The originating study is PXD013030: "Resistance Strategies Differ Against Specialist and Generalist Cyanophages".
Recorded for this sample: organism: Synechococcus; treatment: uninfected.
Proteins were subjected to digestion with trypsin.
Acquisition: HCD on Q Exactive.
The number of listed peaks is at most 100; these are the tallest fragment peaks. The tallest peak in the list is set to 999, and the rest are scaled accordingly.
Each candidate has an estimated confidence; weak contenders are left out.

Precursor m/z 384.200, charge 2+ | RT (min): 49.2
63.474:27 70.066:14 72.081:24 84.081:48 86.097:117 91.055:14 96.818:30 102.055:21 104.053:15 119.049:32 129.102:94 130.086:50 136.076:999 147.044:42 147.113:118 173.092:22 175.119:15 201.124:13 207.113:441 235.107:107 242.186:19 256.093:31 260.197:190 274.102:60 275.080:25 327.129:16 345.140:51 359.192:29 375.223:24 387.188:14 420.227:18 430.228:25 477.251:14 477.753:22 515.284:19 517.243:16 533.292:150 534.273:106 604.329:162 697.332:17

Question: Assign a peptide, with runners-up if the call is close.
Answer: YAGTDIK, probability 0.99

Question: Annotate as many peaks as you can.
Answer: 147.11: y(1), 260.20: y(2), 375.22: y(3), 533.29: y(5), 604.33: y(6), 235.11: b(2), 129.10: y(1)-H2O, 130.09: y(1)-NH3, 242.19: y(2)-H2O, 515.28: y(5)-H2O, 207.11: a(2), 256.09: internal-GTD-H2O, 274.10: internal-GTD, 345.14: internal-AGTD, 387.19: internal-GTDI, 84.08: imm(K-NH3), 86.10: imm(L/I), 136.08: imm(Y)

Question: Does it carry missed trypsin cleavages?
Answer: It has none.